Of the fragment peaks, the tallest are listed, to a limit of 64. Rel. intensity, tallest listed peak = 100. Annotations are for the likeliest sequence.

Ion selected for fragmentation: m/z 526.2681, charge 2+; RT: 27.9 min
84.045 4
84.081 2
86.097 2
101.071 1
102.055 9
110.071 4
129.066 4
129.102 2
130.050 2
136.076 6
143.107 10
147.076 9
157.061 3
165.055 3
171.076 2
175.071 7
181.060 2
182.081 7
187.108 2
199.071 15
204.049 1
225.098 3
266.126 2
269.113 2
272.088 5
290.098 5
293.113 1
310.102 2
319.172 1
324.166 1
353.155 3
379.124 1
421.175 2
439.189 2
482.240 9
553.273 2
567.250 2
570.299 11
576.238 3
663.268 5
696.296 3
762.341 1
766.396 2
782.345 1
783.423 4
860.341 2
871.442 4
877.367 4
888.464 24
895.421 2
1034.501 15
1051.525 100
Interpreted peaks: 182.081 y1, 269.113 y2, 482.240 y4, 782.345 y7, 895.421 y8, 570.299 b5, 783.423 b7, 553.273 b5-NH3, 766.396 b7-NH3, 1051.525 precursor, 86.097 imm L/I, 136.076 imm Y
Candidate: RLNADGRSY
Confidence: 90%
Close rivals: none in contention
Molecular formula: C43H70N16O15; Error: +0.9 ppm; Share of listed intensity explained: 46%; Bond coverage: 5 of 8; Protein's organism: Homo sapiens; Neutral mass: 1050.522 Da; Residues whose order the peaks leave open: N3-D5, G6-R7
Likely also present: SSDVSHQEY/2 at m/z 526.22, with 175.071 b2, 290.098 b3, 576.238 y4, 762.341 y6, 877.367 y7

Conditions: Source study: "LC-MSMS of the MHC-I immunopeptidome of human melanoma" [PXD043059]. The specimen is from Homo sapiens. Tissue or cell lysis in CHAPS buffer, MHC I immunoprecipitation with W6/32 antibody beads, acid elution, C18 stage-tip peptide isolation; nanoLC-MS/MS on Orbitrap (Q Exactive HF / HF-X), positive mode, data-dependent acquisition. Conditions of this sample: extract: MHC class I immunoprecipitated peptides. No protease digestion was performed before the peptides were measured.